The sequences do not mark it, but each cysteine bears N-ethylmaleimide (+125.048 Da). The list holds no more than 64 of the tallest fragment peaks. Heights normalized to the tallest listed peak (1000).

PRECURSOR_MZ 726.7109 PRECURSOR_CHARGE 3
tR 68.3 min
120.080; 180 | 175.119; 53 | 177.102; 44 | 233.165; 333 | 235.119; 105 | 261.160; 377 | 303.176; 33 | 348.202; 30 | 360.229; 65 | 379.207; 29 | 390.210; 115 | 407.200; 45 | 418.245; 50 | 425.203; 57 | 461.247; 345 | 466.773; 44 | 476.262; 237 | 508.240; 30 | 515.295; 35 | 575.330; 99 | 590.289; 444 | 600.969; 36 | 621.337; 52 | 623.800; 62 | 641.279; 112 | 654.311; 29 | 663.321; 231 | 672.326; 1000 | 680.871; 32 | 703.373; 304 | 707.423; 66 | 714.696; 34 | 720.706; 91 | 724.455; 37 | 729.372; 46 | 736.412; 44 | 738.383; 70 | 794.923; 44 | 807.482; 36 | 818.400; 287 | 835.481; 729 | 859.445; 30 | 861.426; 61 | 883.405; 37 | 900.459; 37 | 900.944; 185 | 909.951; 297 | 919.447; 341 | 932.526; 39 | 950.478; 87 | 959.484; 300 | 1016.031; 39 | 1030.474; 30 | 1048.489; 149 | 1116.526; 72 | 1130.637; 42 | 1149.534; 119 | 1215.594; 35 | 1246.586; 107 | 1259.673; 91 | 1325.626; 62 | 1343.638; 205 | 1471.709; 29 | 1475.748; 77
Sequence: FLVPHLQPPTETDLEASQR
Conf.: confident
Close rivals: none in contention
Peak labels: {"672.326": "y12 2+", "835.481": "b7", "590.289": "y5", "261.160": "b2", "461.247": "y4", "919.447": "y8", "233.165": "a2", "703.373": "y6", "959.484": "y17 2+", "909.951": "y16 2+", "818.400": "y7", "476.262": "internal-PHLQ", "663.321": "y12-H2O 2+", "1343.638": "y12", "900.944": "y16-H2O 2+", "120.080": "immonium F", "1048.489": "y9", "1149.534": "y10", "390.210": "y3", "641.279": "internal-PPTETD", "1246.586": "y11", "235.119": "internal-PH", "1259.673": "b11", "720.706": "p-H2O 3+", "950.478": "y17-H2O 2+", "1475.748": "b13", "738.383": "b13 2+", "707.423": "b6", "360.229": "b3", "1325.626": "y12-H2O", "623.800": "y11 2+", "861.426": "y15 2+", "425.203": "internal-PPTE", "175.119": "y1", "621.337": "b11-H2O 2+", "418.245": "b7 2+", "729.372": "b13-H2O 2+", "466.773": "b8 2+", "794.923": "b14 2+", "1130.637": "b10", "1016.031": "y18 2+", "932.526": "b8", "807.482": "a7", "515.295": "b9 2+", "303.176": "y2", "680.871": "b12 2+", "859.445": "b15 2+", "348.202": "internal-PHL", "1030.474": "y9-H2O", "1471.709": "y13", "379.207": "internal-HLQ"}

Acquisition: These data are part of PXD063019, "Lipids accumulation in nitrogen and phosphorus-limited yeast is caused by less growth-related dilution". Species listed for the study: Yarrowia lipolytica and Rhodotorula toruloides. The digesting enzyme was trypsin. Precursor fragmentation: HCD.